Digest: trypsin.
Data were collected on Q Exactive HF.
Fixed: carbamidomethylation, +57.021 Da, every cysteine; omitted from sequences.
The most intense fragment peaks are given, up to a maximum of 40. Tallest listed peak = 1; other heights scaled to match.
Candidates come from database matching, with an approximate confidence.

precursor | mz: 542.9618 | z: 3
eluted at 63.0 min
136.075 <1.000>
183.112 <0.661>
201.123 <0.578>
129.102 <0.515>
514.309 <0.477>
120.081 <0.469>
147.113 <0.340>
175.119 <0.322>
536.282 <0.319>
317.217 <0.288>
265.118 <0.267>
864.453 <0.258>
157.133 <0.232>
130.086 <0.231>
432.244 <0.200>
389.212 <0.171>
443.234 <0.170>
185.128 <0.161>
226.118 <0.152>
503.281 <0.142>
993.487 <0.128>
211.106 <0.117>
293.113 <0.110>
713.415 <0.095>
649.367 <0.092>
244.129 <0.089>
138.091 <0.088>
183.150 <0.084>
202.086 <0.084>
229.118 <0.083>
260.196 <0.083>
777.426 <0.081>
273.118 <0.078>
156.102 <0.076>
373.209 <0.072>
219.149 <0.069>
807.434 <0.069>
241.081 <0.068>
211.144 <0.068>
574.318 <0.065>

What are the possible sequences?
EVEETGRLPLAN[Deamidated]GLK (0.99)

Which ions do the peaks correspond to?
a2	201.123
y1-18	129.102
y1	147.113
y3	317.217
y1-17	130.086
y4	432.244
y5	503.281
b2-18	211.106
y7	713.415
b2	229.118
y2	260.196

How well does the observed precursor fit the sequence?
The mass error is +0.7 ppm, as the calculated m/z is 542.9614.

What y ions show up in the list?
y1, y2, y3, y4, y5 and y7.

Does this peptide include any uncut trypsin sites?
The number of missed sites is 1: after R7.

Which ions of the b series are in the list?
b2.